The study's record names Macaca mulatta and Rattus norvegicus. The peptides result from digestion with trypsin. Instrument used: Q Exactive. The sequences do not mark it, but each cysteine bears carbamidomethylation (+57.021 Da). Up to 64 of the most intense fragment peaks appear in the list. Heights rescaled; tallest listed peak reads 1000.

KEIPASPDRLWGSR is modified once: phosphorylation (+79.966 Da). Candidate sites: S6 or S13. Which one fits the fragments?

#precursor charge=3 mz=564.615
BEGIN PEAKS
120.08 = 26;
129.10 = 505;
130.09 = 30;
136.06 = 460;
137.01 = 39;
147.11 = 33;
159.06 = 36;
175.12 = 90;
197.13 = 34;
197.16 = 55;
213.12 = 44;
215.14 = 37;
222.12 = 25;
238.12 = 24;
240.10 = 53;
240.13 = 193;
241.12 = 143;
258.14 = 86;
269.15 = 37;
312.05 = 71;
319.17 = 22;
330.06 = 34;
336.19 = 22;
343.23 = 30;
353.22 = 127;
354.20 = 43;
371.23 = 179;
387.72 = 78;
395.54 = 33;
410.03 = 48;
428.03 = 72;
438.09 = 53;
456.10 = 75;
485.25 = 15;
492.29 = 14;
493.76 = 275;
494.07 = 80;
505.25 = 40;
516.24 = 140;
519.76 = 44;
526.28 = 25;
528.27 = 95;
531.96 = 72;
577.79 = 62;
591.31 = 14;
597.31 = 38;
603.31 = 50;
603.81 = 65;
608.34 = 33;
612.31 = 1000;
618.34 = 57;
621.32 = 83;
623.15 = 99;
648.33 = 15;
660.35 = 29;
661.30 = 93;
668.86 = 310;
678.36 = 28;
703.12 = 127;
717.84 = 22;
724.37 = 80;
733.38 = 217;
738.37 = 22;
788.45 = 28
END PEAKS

S6 is the modified position, so the peptide reads KEIPAS[Phospho]PDRLWGSR. The site that agrees with y6(2+) at 387.72, y8(2+) at 493.76 and y5 at 618.34 is S6 and not S13.

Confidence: very high, 99%
Identified fragments:
- y1, 175.12
- y3, 319.17
- y4, 505.25
- y5, 618.34
- y6(2+), 387.72
- y8(2+), 493.76
- y11(2+), 661.30
- y12(2+), 717.84
- b2, 258.14
- b3, 371.23
- y8-NH3(2+), 485.25
- y9-H3PO4(2+), 528.27
- y11-H3PO4(2+), 612.31
- y12-H3PO4(2+), 668.86
- y13-H3PO4(2+), 733.38
- b2-H2O, 240.13
- b2-NH3, 241.12
- b3-H2O, 353.22
- b3-NH3, 354.20
- b6-H3PO4, 608.34
- a3, 343.23
- p-H3PO4(3+), 531.96